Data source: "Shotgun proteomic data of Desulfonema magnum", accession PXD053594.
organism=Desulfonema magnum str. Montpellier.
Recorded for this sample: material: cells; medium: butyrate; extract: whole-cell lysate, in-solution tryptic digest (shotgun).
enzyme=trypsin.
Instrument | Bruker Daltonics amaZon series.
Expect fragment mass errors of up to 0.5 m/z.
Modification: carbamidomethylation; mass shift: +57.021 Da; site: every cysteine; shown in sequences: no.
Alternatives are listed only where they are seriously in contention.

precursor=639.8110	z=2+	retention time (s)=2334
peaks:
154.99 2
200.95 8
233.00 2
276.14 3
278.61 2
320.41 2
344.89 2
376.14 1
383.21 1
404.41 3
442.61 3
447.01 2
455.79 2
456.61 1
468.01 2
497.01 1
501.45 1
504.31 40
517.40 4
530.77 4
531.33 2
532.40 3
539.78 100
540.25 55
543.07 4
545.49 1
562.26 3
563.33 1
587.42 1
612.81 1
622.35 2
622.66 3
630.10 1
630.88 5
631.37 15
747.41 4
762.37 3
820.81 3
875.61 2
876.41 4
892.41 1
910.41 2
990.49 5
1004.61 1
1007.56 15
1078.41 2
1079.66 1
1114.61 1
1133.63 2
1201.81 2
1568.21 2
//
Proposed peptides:
- AEAPYDDIKEK (confident)
Mods: none; Elemental formula: C56H87N13O21; Theoretical neutral mass: 1277.6139 Da; Mass error: -5.1 ppm; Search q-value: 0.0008; Protein match: Sulfite reductase, dissimilatory-type, subunit alpha (dsrA, A0A975GRQ8); Taxon: Desulfonema magnum; Neutral mass: 1277.607 Da; Order not shown by the fragments: A1-E2, E10-K11
Fragment assignments: b(2) (200.95); y(2) (276.14); y(3) (404.41); y(8) 2+ (504.31); y(4) (517.40); b(5) (532.40); y(9) 2+ (539.78); precursor-H2O 2+ (630.88); y(6) (747.41); b(7) (762.37); y(7) (910.41); y(8)-NH3 (990.49); y(8) (1007.56); y(9) (1078.41)